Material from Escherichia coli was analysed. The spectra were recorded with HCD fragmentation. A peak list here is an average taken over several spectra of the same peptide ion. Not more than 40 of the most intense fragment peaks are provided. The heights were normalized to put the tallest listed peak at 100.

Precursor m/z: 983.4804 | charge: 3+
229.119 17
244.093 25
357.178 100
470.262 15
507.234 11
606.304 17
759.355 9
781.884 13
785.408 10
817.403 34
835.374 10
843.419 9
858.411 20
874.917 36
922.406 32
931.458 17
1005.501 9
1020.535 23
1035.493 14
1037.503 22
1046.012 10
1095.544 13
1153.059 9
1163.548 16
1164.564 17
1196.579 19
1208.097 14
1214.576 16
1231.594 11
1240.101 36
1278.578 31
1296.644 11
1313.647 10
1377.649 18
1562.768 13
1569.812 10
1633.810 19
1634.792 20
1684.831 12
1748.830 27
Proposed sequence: IDQLSSDVQTLNAK[Carboxymethyl]VDQLSNDVNAM[Oxidation]R, firm
PTMs: carboxymethylation on K14 and oxidation on M25 | Chemical formula: C120H202N36O48S | Protein match: Major outer membrane lipoprotein Lpp (lpp, P69776) | Protein positions: 27-52 | Order taken from the database: I1-D2, Q9-T10, A13-K14, N20-D21, N23-R26
Peak annotations: y4 at 507.234; y5 at 606.304; y7 at 835.374; y8 at 922.406; y9 at 1035.493; y10 at 1163.548; y11 at 1278.578; y12 at 1377.649; y14 at 1634.792; y15 at 1748.830; y15++ at 874.917; y16++ at 931.458; y18++ at 1046.012; y19++ at 1095.544; y20++ at 1153.059; y21++ at 1196.579; y22++ at 1240.101; y23++ at 1296.644; b2 at 229.119; b3 at 357.178; b4 at 470.262; b7 at 759.355; y8-CH4SO at 858.411; y11-CH4SO at 1214.576; y12-CH4SO at 1313.647; y15-CH4SO at 1684.831; y18-NH3++ at 1037.503; y21-CH4SO++ at 1164.564; y22-CH4SO++ at 1208.097; b18-NH3++ at 1005.501; DQ internal at 244.093